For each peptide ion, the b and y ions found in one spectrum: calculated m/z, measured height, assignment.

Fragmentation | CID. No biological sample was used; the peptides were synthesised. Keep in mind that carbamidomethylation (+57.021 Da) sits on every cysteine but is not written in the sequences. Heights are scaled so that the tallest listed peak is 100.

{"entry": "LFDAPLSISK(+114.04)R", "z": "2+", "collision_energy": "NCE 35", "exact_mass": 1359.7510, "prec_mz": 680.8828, "mass": [261.160, 376.187, 409.248, 417.257, 447.224, 457.775, 493.293, 504.289, 544.277, 550.807, 593.827, 617.373, 624.341, 657.361, 704.405, 744.393, 817.489, 857.477, 914.542, 944.509, 985.579, 1100.606, 1186.647], "height": [8, 31, 2, 5, 14, 25, 12, 30, 2, 22, 2, 18, 22, 15, 26, 5, 6, 6, 100, 1, 11, 17, 5], "ion": ["b2", "b3", "y6++", "y2", "b4", "y7++", "y8++", "y3", "b5", "y9++", "b10++", "y4", "y10++", "b6", "y5", "b7", "y6", "b8", "y7", "b9", "y8", "y9", "b10"]}

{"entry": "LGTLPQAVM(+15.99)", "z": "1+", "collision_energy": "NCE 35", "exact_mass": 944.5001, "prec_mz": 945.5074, "mass": [336.159, 561.270, 610.356, 674.354, 681.393, 775.402, 780.461], "height": [3, 100, 6, 7, 7, 2, 31], "ion": ["y3", "y5", "b6", "y6", "b7", "y7", "b8"]}

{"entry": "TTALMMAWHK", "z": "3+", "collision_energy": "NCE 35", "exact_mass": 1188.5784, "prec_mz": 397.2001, "mass": [203.103, 271.148, 402.188, 458.730, 470.251, 494.249, 518.264, 541.288, 544.773, 672.329, 803.369], "height": [9, 1, 2, 8, 3, 100, 1, 4, 14, 2, 1], "ion": ["b2", "y4++", "y6++", "y7++", "y3", "y8++", "b5", "y4", "y9++", "y5", "y6"]}

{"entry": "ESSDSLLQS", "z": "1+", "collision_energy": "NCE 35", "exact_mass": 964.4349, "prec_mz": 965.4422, "mass": [347.193, 419.141, 460.277, 506.173, 547.309, 619.257, 662.336, 732.341, 749.368, 860.400], "height": [4, 3, 3, 2, 6, 27, 1, 78, 13, 100], "ion": ["y3", "b4", "y4", "b5", "y5", "b6", "y6", "b7", "y7", "b8"]}

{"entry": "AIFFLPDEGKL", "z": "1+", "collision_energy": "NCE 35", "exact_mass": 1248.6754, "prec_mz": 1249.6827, "mass": [446.261, 479.265, 592.349, 658.341, 689.402, 771.425, 918.493, 933.472, 990.493, 1065.562, 1118.588, 1178.646], "height": [9, 12, 7, 100, 1, 18, 18, 12, 8, 31, 12, 4], "ion": ["y4", "b4", "b5", "y6", "b6", "y7", "y8", "b8", "b9", "y9", "b10", "y10"]}

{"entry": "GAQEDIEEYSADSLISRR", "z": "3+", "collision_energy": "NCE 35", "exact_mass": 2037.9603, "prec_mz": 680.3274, "mass": [257.124, 366.230, 386.167, 501.194, 502.778, 584.309, 614.278, 644.420, 648.831, 713.352, 743.321, 769.894, 827.408, 872.363, 891.929, 955.958], "height": [3, 1, 4, 3, 4, 7, 7, 1, 13, 51, 1, 24, 56, 1, 100, 26], "ion": ["b3", "y6++", "b4", "b5", "y9++", "y10++", "b6", "y5", "y11++", "y12++", "b7", "y13++", "y14++", "b8", "y15++", "y16++"]}

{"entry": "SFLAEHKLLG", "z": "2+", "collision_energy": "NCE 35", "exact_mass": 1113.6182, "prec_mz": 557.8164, "mass": [189.123, 235.108, 302.207, 348.192, 348.706, 384.224, 419.229, 430.302, 440.766, 463.758, 514.300, 520.300, 548.271, 567.361, 685.330, 696.404, 767.441, 813.425, 880.525, 926.509], "height": [5, 18, 2, 16, 3, 3, 4, 7, 29, 28, 4, 100, 9, 10, 6, 13, 26, 10, 12, 20], "ion": ["y2", "b2", "y3", "b3", "y6++", "y7++", "b4", "y4", "y8++", "b8++", "y9++", "b9++", "b5", "y5", "b6", "y6", "y7", "b7", "y8", "b8"]}

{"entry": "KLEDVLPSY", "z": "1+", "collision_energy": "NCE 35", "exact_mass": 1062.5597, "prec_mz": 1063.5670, "mass": [366.166, 371.229, 479.250, 486.256, 585.324, 698.408, 795.461, 882.493], "height": [4, 3, 2, 12, 10, 100, 43, 43], "ion": ["y3", "b3", "y4", "b4", "b5", "b6", "b7", "b8"]}

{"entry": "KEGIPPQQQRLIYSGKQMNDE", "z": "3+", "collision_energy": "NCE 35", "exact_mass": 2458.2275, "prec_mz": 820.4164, "mass": [258.145, 411.177, 428.250, 636.229, 638.362, 694.904, 727.359, 750.414, 764.324, 776.436, 791.388, 848.462, 908.378, 912.510, 919.447, 967.973, 976.539, 1016.499, 1042.059, 1071.441, 1073.042, 1099.081, 1101.552, 1156.594, 1166.073], "height": [3, 2, 7, 2, 2, 7, 3, 1, 2, 6, 1, 2, 3, 5, 2, 4, 3, 100, 5, 3, 4, 2, 13, 3, 17], "ion": ["b2", "y7++", "b4", "y5", "b11++", "b12++", "y12++", "b7", "y6", "b13++", "y13++", "b15++", "y8", "b16++", "y15++", "y16++", "b17++", "y17++", "b18++", "y9", "y18++", "b19++", "y19++", "b20++", "y20++"]}

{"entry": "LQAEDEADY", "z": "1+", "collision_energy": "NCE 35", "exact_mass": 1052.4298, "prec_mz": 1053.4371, "mass": [442.230, 557.257, 612.215, 686.299, 741.257, 757.336, 812.294, 872.363, 940.353], "height": [4, 12, 2, 16, 5, 28, 20, 100, 2], "ion": ["b4", "b5", "y5", "b6", "y6", "b7", "y7", "b8", "y8"]}

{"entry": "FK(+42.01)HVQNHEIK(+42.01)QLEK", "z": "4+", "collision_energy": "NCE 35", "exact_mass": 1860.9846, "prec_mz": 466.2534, "mass": [147.113, 185.441, 195.123, 228.124, 229.806, 259.153, 266.142, 267.501, 276.155, 277.658, 310.515, 311.828, 318.181, 341.687, 344.205, 354.842, 356.201, 389.239, 392.537, 394.216, 398.709, 400.747, 436.902, 449.239, 455.240, 491.925, 515.611, 517.298, 529.619, 531.759, 533.798, 554.309, 572.313, 588.301, 590.820, 654.849, 673.354, 682.367, 687.404, 704.383, 737.383, 793.926, 796.410, 800.488, 858.447, 929.530, 933.469, 1062.512, 1175.596], "height": [16, 16, 3, 5, 2, 7, 1, 2, 24, 9, 2, 8, 14, 9, 19, 49, 3, 49, 36, 13, 9, 30, 19, 80, 72, 63, 28, 65, 20, 71, 10, 8, 75, 72, 33, 28, 78, 22, 59, 14, 100, 27, 5, 19, 2, 4, 2, 1, 2], "ion": ["y1", "b4+++", "y3++", "b3++", "y5+++", "y4++", "b6+++", "y6+++", "y2", "b4++", "y7+++", "b7+++", "b2", "b5++", "y5++", "b8+++", "y8+++", "y3", "b9+++", "y9+++", "b6++", "y6++", "y10+++", "b10+++", "b3", "b11+++", "y12+++", "y4", "b12+++", "b8++", "y8++", "b4", "y13+++", "b9++", "y9++", "y10++", "b10++", "b5", "y5", "y11++", "b11++", "b12++", "b6", "y6", "b13++", "y7", "b7", "b8", "b9"]}

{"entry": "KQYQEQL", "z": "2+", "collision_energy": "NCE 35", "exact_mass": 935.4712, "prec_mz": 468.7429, "mass": [257.161, 260.160, 274.645, 339.166, 389.203, 403.196, 420.224, 517.262, 548.283, 677.325, 680.325, 805.384, 808.384], "height": [11, 17, 1, 14, 27, 100, 37, 14, 48, 48, 20, 87, 4], "ion": ["b2", "y2", "b4++", "b5++", "y3", "b6++", "b3", "y4", "b4", "b5", "y5", "b6", "y6"]}